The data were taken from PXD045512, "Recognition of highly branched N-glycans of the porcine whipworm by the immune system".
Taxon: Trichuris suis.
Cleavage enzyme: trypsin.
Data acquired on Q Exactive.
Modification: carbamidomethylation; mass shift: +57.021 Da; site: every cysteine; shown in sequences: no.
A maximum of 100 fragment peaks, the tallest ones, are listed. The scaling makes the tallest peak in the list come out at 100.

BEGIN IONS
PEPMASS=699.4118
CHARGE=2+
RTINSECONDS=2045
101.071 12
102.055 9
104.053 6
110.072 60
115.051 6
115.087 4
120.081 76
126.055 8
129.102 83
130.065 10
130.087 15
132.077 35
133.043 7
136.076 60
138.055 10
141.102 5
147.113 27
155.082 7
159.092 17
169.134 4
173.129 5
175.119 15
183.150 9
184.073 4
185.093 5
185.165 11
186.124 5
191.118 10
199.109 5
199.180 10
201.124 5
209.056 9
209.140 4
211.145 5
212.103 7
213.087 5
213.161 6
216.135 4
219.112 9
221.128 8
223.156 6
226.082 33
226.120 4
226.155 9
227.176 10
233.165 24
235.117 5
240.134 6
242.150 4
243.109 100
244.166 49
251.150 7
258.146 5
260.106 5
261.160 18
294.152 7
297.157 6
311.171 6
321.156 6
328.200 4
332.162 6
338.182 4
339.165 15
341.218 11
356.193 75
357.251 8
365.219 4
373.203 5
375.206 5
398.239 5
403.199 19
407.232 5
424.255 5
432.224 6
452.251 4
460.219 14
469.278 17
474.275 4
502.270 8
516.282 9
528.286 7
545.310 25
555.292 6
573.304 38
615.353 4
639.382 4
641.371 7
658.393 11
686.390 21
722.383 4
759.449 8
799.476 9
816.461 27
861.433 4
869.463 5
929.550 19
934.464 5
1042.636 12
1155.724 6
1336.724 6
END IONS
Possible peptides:
1. NQLLLGPAYAIPK (0.99)
PTMs: none
Molecular formula: C66H108N16O17
Calculated mass: 1396.8078 Da
Precursor mass error: +0.9 ppm
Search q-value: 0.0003
Protein: acetyl-CoA C-acyltransferase (M513_02620, A0A085MH20)
Residues: 377-389
Measured neutral mass: 1396.809 Da
Residues whose order the peaks leave open: N1-Q2, P7-A10
Fragment annotation:
immonium Q	101.07
y1-H2O	129.10
y1-NH3	130.09
immonium Y	136.08
y1	147.11
b2-NH3	226.08
GPA internal	226.12
y2-H2O	226.16
b2	243.11
y2	244.17
a3	328.20
PAY internal	332.16
b3-H2O	338.18
b3-NH3	339.17
b3	356.19
y3	357.25
PAYA internal	403.20
b4-NH3	452.25
b4	469.28
PAYAI internal	516.28
b6	639.38
y7	759.45
y8	816.46
y9	929.55
y10	1042.64
y11	1155.72